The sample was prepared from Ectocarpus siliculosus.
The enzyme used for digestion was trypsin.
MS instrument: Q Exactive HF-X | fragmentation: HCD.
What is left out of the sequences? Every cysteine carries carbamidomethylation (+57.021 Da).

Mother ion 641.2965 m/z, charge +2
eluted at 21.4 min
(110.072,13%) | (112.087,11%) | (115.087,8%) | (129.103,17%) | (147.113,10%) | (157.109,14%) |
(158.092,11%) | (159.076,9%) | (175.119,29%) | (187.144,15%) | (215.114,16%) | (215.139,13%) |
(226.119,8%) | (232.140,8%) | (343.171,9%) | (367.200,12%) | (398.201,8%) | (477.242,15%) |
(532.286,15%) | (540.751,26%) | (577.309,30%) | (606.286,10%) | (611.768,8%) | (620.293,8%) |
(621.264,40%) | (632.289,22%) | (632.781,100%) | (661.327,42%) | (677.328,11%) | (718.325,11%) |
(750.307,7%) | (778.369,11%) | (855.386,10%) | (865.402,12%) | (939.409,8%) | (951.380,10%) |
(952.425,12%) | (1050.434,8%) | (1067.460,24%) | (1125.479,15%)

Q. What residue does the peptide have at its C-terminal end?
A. Arginine, written R.

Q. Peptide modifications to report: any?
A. Negative.

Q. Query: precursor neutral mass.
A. Using (m/z − 1.00728) × 2, the mass is 1280.578 Da.

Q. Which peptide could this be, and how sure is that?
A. RGEYDEGGSVGR (99%)

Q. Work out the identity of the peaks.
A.
112.087 immonium R-NH3
157.109 y1-H2O
158.092 y1-NH3
175.119 y1
215.114 y2-NH3
232.140 y2
343.171 b3
532.286 y6
621.264 b5
632.289 p-H2O++
632.781 p-NH3++
661.327 y7
750.307 b6
939.409 y9
951.380 b9
1125.479 y11

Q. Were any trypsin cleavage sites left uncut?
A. Missed cleavage count: 1; located after R1.